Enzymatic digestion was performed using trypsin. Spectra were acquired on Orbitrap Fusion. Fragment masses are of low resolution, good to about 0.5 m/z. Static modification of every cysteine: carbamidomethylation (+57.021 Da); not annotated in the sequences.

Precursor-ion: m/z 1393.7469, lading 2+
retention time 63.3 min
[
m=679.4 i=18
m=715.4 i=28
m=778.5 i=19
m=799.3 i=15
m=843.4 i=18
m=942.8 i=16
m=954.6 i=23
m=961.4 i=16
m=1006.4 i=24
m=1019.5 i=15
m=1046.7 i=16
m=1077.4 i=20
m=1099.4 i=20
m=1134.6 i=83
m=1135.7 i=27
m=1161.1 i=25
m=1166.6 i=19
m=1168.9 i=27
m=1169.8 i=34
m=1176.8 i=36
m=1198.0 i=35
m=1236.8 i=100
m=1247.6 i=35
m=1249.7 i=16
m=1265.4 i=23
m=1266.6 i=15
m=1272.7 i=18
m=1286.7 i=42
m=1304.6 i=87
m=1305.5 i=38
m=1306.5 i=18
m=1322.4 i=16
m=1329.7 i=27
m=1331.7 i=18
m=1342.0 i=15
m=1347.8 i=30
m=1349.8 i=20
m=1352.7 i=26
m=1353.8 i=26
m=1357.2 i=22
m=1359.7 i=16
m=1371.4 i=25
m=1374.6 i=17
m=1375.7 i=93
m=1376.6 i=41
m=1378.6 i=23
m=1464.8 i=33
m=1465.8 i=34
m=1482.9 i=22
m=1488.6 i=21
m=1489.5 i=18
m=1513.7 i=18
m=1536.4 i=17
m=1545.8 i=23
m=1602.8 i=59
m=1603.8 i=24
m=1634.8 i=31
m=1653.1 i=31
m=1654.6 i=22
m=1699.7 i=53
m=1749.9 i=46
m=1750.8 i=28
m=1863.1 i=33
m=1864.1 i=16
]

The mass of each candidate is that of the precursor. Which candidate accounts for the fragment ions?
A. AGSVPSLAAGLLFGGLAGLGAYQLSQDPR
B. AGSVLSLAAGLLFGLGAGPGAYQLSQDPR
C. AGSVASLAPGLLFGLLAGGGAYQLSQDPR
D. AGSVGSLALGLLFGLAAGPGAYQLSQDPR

A fits best. Compare the matched b and y ions: 17 for A, 9 for B, 12 for C and 10 for D.

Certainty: 99%
Peak identities: 715.4 -> y6, 843.4 -> y7, 1006.4 -> y8, 1019.5 -> b12-H2O, 1077.4 -> y9, 1134.6 -> y10, 1135.7 -> y10 13C, 1166.6 -> b13-H2O, 1236.8 -> y25^2+, 1247.6 -> y11, 1304.6 -> y12, 1305.5 -> y12 13C, 1329.7 -> y27^2+, 1375.7 -> y13, 1376.6 -> y13 13C, 1464.8 -> b17-H2O, 1482.9 -> b17, 1488.6 -> y14, 1489.5 -> y14 13C, 1545.8 -> y15, 1602.8 -> y16, 1603.8 -> y16 13C, 1653.1 -> b19, 1749.9 -> y17, 1750.8 -> y17 13C, 1863.1 -> y18, 1864.1 -> y18 13C